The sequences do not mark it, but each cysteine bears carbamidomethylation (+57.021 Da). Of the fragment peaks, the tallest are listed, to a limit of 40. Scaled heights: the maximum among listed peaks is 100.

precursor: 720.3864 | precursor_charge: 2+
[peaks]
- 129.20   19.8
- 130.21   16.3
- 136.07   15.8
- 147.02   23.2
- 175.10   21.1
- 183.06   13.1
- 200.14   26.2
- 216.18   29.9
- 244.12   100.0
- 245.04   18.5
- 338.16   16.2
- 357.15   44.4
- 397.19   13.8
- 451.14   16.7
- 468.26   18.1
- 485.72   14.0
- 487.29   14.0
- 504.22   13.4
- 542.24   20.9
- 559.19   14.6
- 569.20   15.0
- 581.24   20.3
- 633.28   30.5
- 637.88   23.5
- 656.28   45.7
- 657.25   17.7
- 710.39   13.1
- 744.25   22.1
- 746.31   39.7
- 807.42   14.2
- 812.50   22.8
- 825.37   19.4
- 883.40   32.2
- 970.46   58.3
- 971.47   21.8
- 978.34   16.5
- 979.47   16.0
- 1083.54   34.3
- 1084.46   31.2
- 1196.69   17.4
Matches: {"GWILSHLENSGVK": "firm, 99%"}
Molecular formula: C65H102N18O19; Calculated monoisotopic mass: 1438.7569 Da; Mass error: +1.0 ppm; From protein: Aminomethyltransferase (gcvT, Q113P0); Location: 138-150; Taxon: Trichodesmium erythraeum
Peak labels:
147.02	y1
216.18	a2
244.12	b2
357.15	b3
485.72	y9^2+
487.29	y5-17
504.22	y5
542.24	y10^2+
633.28	y6
746.31	y7
807.42	b7
883.40	y8
970.46	y9
971.47	y9 iso1
1083.54	y10
1196.69	y11

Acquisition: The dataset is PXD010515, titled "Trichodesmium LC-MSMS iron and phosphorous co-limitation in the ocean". In terms of species, the sample is from Trichodesmium erythraeum IMS101. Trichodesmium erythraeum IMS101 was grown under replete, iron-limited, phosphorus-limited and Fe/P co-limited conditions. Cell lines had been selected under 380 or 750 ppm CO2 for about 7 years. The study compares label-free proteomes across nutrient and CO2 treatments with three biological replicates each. Sample conditions: strain: IMS101. The peptides come from proteins digested with trypsin. Acquisition instrument: Orbitrap Fusion. The fragment scans are low resolution (about ±0.5 m/z).